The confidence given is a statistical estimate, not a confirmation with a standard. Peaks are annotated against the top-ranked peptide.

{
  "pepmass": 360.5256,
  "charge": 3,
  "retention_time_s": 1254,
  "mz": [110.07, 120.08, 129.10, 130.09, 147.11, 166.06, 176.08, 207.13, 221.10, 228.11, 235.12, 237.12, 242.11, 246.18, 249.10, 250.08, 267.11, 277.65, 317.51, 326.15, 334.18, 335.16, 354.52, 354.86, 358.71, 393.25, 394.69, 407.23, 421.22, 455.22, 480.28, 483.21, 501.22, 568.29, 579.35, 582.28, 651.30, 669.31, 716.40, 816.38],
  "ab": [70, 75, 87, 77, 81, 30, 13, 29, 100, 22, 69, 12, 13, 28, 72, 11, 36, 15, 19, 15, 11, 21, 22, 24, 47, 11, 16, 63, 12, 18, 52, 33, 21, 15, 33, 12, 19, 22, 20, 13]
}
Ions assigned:
  147.11 y1 +K
  246.18 y2 +V
  393.25 y3 +F
  480.28 y4 +S
  579.35 y5 +V
  716.40 y6 +H
  358.71 y6²⁺
  407.23 y7²⁺ +P
  317.51 y8³⁺ +H
  267.11 b2 +EH
  501.22 b4 +PH
  129.10 y1-H2O
  130.09 y1-NH3
  249.10 b2-H2O
  483.21 b4-H2O
  242.11 b4-H2O²⁺
  582.28 b5-H2O
  669.31 b6-H2O
  335.16 b6-H2O²⁺
  816.38 b7-H2O
  354.52 precursor-H2O³⁺
  235.12 int HP
  421.22 int PHVS
  568.29 int PHVSF
  110.07 immonium H
  120.08 immonium F
  354.86 precursor-H2O³⁺ isotope
Rank 1: EHPHVSFVK
Match confidence: 99%
Also possible: nothing close
Theoretical neutral mass: 1078.5560 Da
Precursor error: -0.9 ppm
Intensity explained: 77%
Cleavages seen: 8 of 8
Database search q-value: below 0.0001
Stretches of unproven order: none

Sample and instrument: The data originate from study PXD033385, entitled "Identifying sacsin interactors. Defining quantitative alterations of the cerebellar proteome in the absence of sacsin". The study covers Homo sapiens and Mus musculus. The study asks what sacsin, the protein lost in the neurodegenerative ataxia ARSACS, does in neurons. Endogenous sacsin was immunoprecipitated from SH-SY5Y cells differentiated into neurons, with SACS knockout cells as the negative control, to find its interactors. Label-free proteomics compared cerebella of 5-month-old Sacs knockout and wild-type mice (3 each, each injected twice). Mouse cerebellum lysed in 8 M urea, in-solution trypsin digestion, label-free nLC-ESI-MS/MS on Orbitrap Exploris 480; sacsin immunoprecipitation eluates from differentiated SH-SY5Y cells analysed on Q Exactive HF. The sample: strain: C57BL/6; material: cerebellum; genotype: Sacs knockout; extract: whole tissue lysate (8 M urea); method: Orbitrap Exploris 480. Enzyme used for proteolysis: trypsin. Precursors were fragmented using HCD.